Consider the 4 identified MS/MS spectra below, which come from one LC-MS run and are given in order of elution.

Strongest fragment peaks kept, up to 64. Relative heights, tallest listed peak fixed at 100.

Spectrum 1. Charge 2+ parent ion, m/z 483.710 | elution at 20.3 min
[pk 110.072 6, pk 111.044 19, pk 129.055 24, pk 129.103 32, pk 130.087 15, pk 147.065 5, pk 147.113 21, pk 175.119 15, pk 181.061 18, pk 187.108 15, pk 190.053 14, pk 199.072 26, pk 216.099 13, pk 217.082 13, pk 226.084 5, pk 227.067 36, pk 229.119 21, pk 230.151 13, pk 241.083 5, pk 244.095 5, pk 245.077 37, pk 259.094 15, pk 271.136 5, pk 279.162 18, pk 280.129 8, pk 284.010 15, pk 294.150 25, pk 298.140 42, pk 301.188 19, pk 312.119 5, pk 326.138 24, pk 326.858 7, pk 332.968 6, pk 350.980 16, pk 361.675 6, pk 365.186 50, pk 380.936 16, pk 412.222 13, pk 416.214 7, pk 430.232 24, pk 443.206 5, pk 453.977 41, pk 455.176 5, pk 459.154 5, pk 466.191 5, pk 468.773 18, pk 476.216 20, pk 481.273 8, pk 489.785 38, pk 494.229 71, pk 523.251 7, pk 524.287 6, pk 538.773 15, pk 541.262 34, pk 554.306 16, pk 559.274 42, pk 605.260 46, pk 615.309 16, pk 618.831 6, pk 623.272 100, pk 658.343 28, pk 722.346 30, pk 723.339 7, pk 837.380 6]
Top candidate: EDVEEAM[Oxidation]K
Probability correct: 99%
Formula: C38H63N9O18S; Calculated mass: 965.4012 Da; Intensity explained: 56%; Order not shown by the fragments: E1-D2
Identified fragments:
129.103  y1-H2O
130.087  y1-NH3
147.113  y1
217.082  a2
227.067  b2-H2O
229.119  internal-VE
230.151  y2-CH4SO
241.083  internal-EE-H2O
245.077  b2
259.094  internal-EE
294.150  y2
301.188  y3-CH4SO
326.138  b3-H2O
361.675  y6++
365.186  y3
430.232  y4-CH4SO
455.176  b4-H2O
476.216  y4-H2O
494.229  y4
559.274  y5-CH4SO
605.260  y5-H2O
623.272  y5
658.343  y6-CH4SO
722.346  y6

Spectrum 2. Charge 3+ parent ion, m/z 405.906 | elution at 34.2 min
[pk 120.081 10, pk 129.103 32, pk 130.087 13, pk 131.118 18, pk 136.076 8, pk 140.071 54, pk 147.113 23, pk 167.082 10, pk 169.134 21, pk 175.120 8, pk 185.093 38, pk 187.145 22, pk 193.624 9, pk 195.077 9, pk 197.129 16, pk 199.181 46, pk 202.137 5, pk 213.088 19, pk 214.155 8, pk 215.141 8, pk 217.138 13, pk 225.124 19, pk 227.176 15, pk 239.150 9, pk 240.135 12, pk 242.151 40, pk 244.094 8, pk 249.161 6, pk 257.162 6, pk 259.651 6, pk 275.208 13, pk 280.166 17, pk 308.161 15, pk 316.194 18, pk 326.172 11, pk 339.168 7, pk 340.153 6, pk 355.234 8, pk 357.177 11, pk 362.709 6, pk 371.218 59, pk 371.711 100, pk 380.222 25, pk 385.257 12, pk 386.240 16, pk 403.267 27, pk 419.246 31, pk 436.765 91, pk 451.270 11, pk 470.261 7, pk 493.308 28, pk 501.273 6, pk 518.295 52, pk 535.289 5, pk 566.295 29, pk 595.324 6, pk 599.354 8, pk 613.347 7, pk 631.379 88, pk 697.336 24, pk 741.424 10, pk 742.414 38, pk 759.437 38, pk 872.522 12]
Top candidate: ETLLQLDQKK
Probability correct: 99%
Formula: C53H94N14O18; Calculated mass: 1214.6871 Da; Intensity explained: 70%; Order not shown by the fragments: E1-T2
Identified fragments:
129.103  y1-H2O
130.087  y1-NH3
147.113  y1
187.145  internal-TL-CO
193.624  y3-NH3++
197.129  internal-TL-H2O
199.181  internal-LL-CO
202.137  y3++
213.088  b2-H2O
214.155  internal-LQ-CO
215.141  internal-TL
227.176  internal-LL
242.151  internal-LQ
244.094  internal-DQ
257.162  internal-QK
259.651  y4++
275.208  y2
316.194  y5++
326.172  b3-H2O
355.234  internal-LLQ
357.177  internal-QLD
371.218  y6-H2O++
371.711  y6-NH3++
380.222  y6++
385.257  y3-H2O
386.240  y3-NH3
403.267  y3
436.765  y7++
470.261  internal-LQLD
493.308  y8++
501.273  y4-NH3
518.295  y4
631.379  y5
741.424  y6-H2O
742.414  y6-NH3
759.437  y6
872.522  y7

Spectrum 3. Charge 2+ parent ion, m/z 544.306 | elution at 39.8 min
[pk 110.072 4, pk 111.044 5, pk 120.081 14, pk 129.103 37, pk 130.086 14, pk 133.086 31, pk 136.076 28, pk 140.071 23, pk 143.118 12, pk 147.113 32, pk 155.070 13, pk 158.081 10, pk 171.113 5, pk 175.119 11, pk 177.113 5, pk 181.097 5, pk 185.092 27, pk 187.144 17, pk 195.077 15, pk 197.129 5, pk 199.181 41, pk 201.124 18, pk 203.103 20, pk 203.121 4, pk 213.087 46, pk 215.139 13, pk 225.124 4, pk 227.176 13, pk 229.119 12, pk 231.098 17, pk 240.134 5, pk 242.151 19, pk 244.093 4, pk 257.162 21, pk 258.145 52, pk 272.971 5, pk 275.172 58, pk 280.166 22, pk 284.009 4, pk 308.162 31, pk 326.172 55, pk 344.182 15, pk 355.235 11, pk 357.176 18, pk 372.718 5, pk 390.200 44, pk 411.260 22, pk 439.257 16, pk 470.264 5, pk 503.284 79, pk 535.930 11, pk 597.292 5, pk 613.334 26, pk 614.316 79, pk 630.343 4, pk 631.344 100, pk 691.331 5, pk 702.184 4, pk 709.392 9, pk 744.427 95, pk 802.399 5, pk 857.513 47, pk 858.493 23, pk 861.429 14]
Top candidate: ETLLQLDQK
Probability correct: 99%
Formula: C47H82N12O17; Calculated mass: 1086.5921 Da; Intensity explained: 73%; Order not shown by the fragments: E1-T2
Identified fragments:
129.103  y1-H2O
130.086  y1-NH3
147.113  y1
187.144  internal-TL-CO
197.129  internal-TL-H2O
199.181  internal-LL-CO
201.124  internal-LD-CO
203.103  a2
213.087  b2-H2O
215.139  internal-TL
227.176  internal-LL
229.119  internal-LD
231.098  b2
242.151  internal-LQ
244.093  internal-DQ
257.162  y2-H2O
258.145  y2-NH3
275.172  y2
326.172  b3-H2O
344.182  b3
355.235  internal-LLQ
357.176  internal-QLD
372.718  y6++
390.200  y3
439.257  b4-H2O
470.264  internal-LQLD
503.284  y4
613.334  y5-H2O
614.316  y5-NH3
631.344  y5
744.427  y6
857.513  y7

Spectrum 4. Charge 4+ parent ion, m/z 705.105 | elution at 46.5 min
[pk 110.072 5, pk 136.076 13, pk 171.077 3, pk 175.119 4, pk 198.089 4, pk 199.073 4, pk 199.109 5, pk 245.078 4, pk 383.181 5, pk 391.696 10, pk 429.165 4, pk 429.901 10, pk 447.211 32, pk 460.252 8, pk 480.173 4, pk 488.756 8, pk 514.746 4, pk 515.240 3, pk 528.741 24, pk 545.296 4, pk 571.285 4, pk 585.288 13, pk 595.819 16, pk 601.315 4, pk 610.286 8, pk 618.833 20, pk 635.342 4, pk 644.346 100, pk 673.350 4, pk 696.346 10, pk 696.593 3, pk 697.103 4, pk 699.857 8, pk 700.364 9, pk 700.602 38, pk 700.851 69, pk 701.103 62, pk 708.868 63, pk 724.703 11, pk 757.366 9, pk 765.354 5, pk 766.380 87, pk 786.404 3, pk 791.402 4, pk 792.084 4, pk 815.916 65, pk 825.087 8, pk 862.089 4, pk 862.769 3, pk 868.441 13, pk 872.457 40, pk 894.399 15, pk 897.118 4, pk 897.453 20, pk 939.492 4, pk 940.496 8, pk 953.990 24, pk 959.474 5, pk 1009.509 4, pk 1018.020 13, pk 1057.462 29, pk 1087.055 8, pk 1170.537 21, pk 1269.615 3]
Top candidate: QSETSIHQYLVDEPTLSWSRPSTR
Probability correct: 99%
Formula: C122H189N35O42; Calculated mass: 2816.3729 Da; Intensity explained: 84%; Order not shown by the fragments: S2-E3, S5-I6, S17-R20, P21-T23
Identified fragments:
110.072  Imm-H
136.076  Imm-Y
175.119  y1
198.089  b2-H2O
199.073  b2-NH3
199.109  internal-PT
245.078  internal-DE
383.181  b7-H2O++
429.165  b4-NH3
429.901  y11+++
447.211  b8-H2O++
460.252  y4
488.756  y8++
528.741  b9-H2O++
545.296  y9++
585.288  b10-H2O++
595.819  y10++
635.342  y11-H2O++
644.346  y11++
699.857  y12-H2O++
700.364  y12-H2O++ 13C
700.602  precursor-H2O++++
700.851  precursor-NH3++++
701.103  precursor-NH3++++ 13C
708.868  y12++
724.703  y18+++
765.354  b7-H2O
766.380  y13++
791.402  y20+++
815.916  y14++
825.087  y21+++
872.457  y15++
894.399  b8-NH3
897.118  y23+++
953.990  y16++
959.474  y8-NH3
1009.509  y17-NH3++
1018.020  y17++
1057.462  b9-NH3
1170.537  b10-NH3
1269.615  b11-NH3

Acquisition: Organism of origin: Homo sapiens. Proteins were digested with trypsin. Fragmentation was carried out by HCD.